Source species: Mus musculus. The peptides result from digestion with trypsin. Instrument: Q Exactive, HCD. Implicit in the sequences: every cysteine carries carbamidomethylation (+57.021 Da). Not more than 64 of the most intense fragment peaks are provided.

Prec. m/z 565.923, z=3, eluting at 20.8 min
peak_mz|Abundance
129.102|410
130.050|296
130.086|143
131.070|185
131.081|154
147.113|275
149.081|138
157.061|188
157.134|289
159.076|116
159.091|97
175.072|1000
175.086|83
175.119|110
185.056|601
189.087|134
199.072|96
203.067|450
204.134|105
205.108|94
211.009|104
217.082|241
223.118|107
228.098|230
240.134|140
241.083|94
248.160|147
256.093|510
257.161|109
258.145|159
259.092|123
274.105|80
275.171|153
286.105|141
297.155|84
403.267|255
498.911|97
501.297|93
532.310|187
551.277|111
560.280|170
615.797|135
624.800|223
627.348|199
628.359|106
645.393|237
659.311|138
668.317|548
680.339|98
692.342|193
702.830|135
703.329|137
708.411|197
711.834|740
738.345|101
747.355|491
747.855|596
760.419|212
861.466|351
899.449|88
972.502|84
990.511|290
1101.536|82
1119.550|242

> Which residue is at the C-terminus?
Lysine, written K.

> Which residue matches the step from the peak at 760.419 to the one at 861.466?
A residue mass of 101.048, that of threonine (T), matches the observed gap of 101.047.

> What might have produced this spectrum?
- DSASSEEETDLEKQK, very strong

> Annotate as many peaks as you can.
y1-H2O 129.102, y1-NH3 130.086, int(SA-CO) 131.081, y1 147.113, int(SA) 159.076, a2 175.072, b2-H2O 185.056, int(SE-CO) 189.087, int(SE-H2O) 199.072, b2 203.067, int(SE) 217.082, int(EE-H2O) 241.083, b3-H2O 256.093, y2-H2O 257.161, y2-NH3 258.145, int(EE) 259.092, b3 274.105, y2 275.171, y3 403.267, y4 532.310, y9-H2O^2 551.277, y9^2 560.280, y10-H2O^2 615.797, y10^2 624.800, y5 645.393, y11-H2O^2 659.311, y11^2 668.317, y12-H2O^2 702.830, y12-H2O^2 M+1 703.329, y12^2 711.834, y13-H2O^2 738.345, y13^2 747.355, y13^2 M+1 747.855, y6 760.419, y7 861.466, y8-H2O 972.502, y8 990.511, y9-H2O 1101.536, y9 1119.550